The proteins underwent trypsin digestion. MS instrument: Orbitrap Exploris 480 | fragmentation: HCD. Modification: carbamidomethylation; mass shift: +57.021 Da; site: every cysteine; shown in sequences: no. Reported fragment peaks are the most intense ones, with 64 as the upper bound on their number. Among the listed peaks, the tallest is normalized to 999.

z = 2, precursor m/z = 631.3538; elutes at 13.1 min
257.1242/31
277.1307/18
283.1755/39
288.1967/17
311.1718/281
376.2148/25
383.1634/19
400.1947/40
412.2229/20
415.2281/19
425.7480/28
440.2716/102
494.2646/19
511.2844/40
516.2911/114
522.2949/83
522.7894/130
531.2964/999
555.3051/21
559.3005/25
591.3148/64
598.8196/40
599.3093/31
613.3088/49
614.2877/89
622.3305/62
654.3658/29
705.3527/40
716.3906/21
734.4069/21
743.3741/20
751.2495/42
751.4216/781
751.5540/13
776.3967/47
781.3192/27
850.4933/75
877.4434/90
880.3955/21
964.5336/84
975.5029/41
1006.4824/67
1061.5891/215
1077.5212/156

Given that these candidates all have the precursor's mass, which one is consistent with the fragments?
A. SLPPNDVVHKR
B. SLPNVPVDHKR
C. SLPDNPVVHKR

Chosen: B (SLPNVPVDHKR). Matched b and y ions stand at 4 for A, 12 for B and 4 for C.

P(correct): 99%
Explained peaks: 440.2716 y3, 555.3051 y4, 654.3658 y5, 751.4216 y6, 376.2148 y6 2+, 850.4933 y7, 425.7480 y7 2+, 964.5336 y8, 1061.5891 y9, 531.2964 y9 2+, 412.2229 b4, 511.2844 b5, 734.4069 y6-NH3, 522.2949 y9-H2O 2+, 522.7894 y9-NH3 2+, 494.2646 b5-NH3, 591.3148 b6-NH3, 311.1718 PNV internal